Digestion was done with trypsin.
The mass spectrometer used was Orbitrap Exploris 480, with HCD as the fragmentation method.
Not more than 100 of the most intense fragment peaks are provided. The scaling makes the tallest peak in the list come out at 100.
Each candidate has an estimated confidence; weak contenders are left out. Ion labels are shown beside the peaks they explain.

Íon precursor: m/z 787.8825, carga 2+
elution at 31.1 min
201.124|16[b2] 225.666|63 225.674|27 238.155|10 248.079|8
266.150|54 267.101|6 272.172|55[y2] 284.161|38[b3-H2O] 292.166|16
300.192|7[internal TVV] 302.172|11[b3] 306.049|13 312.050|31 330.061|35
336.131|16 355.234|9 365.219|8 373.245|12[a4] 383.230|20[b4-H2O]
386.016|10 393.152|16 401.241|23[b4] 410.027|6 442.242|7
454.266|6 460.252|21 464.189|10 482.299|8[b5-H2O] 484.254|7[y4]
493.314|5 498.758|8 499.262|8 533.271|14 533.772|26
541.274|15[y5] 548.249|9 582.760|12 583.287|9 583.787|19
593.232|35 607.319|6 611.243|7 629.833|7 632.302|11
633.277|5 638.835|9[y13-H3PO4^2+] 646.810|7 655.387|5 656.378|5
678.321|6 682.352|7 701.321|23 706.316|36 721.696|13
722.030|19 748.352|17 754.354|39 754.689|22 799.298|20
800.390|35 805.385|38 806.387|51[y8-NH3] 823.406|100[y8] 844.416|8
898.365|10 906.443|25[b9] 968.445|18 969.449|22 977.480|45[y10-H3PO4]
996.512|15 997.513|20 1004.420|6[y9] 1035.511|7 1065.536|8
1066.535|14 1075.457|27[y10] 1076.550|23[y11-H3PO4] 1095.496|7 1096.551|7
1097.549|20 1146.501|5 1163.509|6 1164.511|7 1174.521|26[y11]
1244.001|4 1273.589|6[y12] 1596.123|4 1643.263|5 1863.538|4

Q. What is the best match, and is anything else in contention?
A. VTTVVAT(ph)PGQGPDRP (confidence 99%)

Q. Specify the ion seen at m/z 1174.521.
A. The peak at m/z 1174.521 is the ion y11, which here means the last 11 residues (VATPGQGPDRP), charge 1+.

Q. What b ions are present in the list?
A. b2, b3, b4 and b9.